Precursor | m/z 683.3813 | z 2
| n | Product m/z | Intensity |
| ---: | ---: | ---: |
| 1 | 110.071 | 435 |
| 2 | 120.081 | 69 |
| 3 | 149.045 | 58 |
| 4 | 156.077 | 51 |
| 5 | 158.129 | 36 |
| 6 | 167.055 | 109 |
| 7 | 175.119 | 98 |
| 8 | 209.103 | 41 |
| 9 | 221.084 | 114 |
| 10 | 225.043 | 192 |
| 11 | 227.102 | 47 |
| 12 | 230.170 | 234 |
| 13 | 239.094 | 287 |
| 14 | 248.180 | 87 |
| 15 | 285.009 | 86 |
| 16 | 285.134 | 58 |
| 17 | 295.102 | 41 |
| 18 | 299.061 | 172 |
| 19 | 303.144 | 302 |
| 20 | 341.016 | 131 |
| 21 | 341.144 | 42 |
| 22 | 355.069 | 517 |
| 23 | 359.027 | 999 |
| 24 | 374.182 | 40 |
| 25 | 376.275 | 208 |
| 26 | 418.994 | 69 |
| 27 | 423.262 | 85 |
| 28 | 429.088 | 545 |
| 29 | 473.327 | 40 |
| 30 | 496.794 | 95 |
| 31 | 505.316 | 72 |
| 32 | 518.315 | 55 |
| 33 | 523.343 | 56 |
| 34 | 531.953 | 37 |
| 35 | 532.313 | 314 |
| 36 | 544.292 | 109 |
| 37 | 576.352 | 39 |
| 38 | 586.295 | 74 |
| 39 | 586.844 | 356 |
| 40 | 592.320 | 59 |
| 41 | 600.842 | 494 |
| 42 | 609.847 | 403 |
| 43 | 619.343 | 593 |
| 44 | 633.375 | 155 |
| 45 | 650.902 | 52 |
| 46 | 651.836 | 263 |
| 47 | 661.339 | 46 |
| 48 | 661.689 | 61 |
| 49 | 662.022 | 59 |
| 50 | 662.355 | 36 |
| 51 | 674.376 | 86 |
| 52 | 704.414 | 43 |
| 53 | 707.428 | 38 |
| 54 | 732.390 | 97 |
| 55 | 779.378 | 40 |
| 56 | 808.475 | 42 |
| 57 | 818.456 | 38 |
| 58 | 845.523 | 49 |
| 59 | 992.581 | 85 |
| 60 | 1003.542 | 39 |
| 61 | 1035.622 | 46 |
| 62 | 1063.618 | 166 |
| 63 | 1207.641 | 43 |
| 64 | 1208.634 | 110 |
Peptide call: (tmt)-K(tmt)EEFAHF
Conf.: very likely
Other possibilities: none found
Elemental formula: C59[13C]8H98N12[15N]2O16
Precursor mass error: -1.0 ppm
Bond coverage: 3 of 6
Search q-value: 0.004
Protein: Malto-oligosyltrehalose trehalohydrolase (treZ, A0A6P1ZES5)
Neutral mass: 1364.748 Da
Stretches of unproven order: K1-F4
Fragment assignments:
303.144: y2
374.182: y3
992.581: b4
496.794: b4 2+
1063.618: b5
532.313: b5 2+
600.842: b6 2+
285.134: y2-H2O
1035.622: a5
674.376: parent-H2O 2+
110.071: Imm-H
120.081: Imm-F
230.170: tag ion

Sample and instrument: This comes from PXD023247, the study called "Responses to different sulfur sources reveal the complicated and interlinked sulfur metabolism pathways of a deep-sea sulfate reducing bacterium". This sample is of Oceanidesulfovibrio marinus origin. Conditions of this sample: run type: fraction series; strain: CS1; material: cells. Cleaved with trypsin. Peptides were fragmented with HCD and the spectra were recorded on Q Exactive Plus.